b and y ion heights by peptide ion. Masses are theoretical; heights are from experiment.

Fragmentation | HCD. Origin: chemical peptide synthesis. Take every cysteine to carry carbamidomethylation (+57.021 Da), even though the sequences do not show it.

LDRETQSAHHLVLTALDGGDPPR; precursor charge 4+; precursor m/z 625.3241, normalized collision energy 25
175.12	9	y1+
185.12	10	y3++
229.12	7	b2+
299.65	4	y6++
357.16	5	y7++
369.22	100	y3+
413.71	7	y8++
463.24	5	b12+++
484.25	9	y4+
500.94	9	b13+++
534.62	16	b14+++
541.27	14	y5+
558.30	13	b15+++
588.28	10	b10++
598.29	61	y6+
615.31	5	b5+
634.33	37	b17+++
644.82	18	b11++
653.34	7	b18+++
694.36	34	b12++
713.32	77	y7+
750.90	29	b13++
801.42	23	b14++
826.41	9	y8+
836.94	54	b15++
893.48	20	b16++
951.00	11	b17++

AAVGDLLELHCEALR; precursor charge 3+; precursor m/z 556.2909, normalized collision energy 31
143.08	23	b2+
175.12	16	y1+
242.15	14	b3+
288.20	6	y2+
393.19	6	y6++
449.73	6	y7++
514.25	9	y8++
570.80	21	y9++
627.34	26	y10++
648.31	14	y5+
684.85	22	y11++
713.36	100	y12++
762.90	41	y13++
785.37	30	y6+
798.41	6	y14++
898.46	15	y7+
1027.50	17	y8+
1140.58	7	y9+

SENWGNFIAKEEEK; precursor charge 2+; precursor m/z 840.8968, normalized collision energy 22
147.11	14	y1+
217.08	10	b2+
276.16	31	y2+
331.12	24	b3+
405.20	12	y3+
517.20	12	b4+
534.24	25	y4+
574.23	6	b5+
582.80	3	y10++
662.34	16	y5+
675.84	24	y11++
688.27	5	b6+
703.32	4	b12++
732.86	100	y12++
733.37	83	y6+
767.84	7	b13++
797.38	9	y13++
835.34	10	b7+
846.46	19	y7+
948.42	7	b8+
993.53	13	y8+
1019.46	3	b9+
1107.57	13	y9+
1147.55	7	b10+
1164.59	44	y10+
1276.60	11	b11+
1350.67	10	y11+
1405.64	27	b12+
1534.68	16	b13+

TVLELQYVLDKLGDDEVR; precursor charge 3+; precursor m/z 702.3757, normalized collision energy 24
175.12	1	y1+
201.12	29	b2+
274.19	2	y2+
314.21	5	b3+
403.23	1	y3+
443.25	5	b4+
466.25	1	y8++
518.26	3	y4+
523.76	1	y9++
556.33	1	b5+
580.30	2	y10++
629.84	3	y11++
633.28	1	y5+
651.87	1	b11++
684.39	1	b6+
690.31	7	y6+
711.37	8	y12++
775.40	11	y13++
803.39	3	y7+
831.94	21	y14++
847.46	1	b7+
851.95	1	b15++
896.46	28	y15++
931.48	2	y8+
946.52	1	b8+
953.00	100	y16++
1002.54	1	y17++
1046.51	1	y9+
1059.61	1	b9+
1159.60	2	y10+
1174.64	1	b10+
1258.66	1	y11+
1421.73	1	y12+

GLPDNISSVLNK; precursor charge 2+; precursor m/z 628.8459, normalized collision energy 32
147.11	6	y1+
171.11	6	b2+
261.16	15	y2+
268.17	1	b3+
374.24	12	y3+
473.31	4	y4+
497.24	1	b5+
543.79	100	y10++
560.34	9	y5+
600.34	1	y11++
610.32	1	b6+
647.37	46	y6+
760.46	10	y7+
874.50	20	y8+
883.45	1	b9+
989.53	19	y9+
996.54	1	b10+
1086.58	18	y10+

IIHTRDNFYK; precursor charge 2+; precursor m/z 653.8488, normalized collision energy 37
147.11	100	y1+
310.18	57	y2+
364.23	20	b3+
425.73	64	b7++
540.76	61	y8++
571.29	17	y4+
597.31	32	y9++
736.41	25	b6+
850.45	56	b7+
943.46	51	y7+
997.52	33	b8+
1080.52	84	y8+

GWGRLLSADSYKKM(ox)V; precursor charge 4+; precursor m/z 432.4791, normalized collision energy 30
118.09	6	y1+
229.12	2	b4++
244.11	21	b2+
265.12	3	y2+
342.69	3	y5++
386.21	23	y6++
393.22	7	y3+
443.72	5	y7++
457.23	5	b4+
479.24	5	y8++
495.27	100	y13+++
521.31	11	y4+
522.76	15	y9++
557.30	4	y14+++
579.30	1	y10++
684.37	6	y5+
771.41	5	y6+
886.43	4	y7+

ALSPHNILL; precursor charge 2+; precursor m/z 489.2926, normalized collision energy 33
132.10	69	y1+
185.13	83	b2+
245.19	30	y2+
272.16	12	b3+
310.66	7	b6++
367.20	5	b7++
423.75	1	b8++
472.31	1	y4+
506.27	11	b5+
609.37	37	y5+
620.32	77	b6+
706.42	21	y6+
733.40	100	b7+
793.46	19	y7+
846.48	15	b8+

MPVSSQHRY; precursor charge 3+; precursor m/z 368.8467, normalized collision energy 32
182.08	1	y1+
229.10	1	b2+
238.12	3	y3++
302.15	1	y4++
338.18	10	y2+
345.67	7	y5++
389.19	26	y6++
438.72	14	y7++
475.24	20	y3+
487.25	6	y8++
603.30	9	y4+
690.33	21	y5+
777.36	100	y6+
876.43	29	y7+

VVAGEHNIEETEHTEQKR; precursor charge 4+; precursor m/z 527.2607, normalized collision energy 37
175.12	98	y1+
199.14	55	b2+
399.71	44	y6++
431.27	16	y3+
514.76	16	y8++
550.93	45	y13+++
560.32	26	y4+
579.28	17	y9++
612.95	17	y15+++
636.63	100	y16+++
661.36	82	y5+
669.66	15	y17+++
700.34	26	y11++
757.37	52	y12++
798.42	42	y6+
825.90	21	y13++
1028.51	18	y8+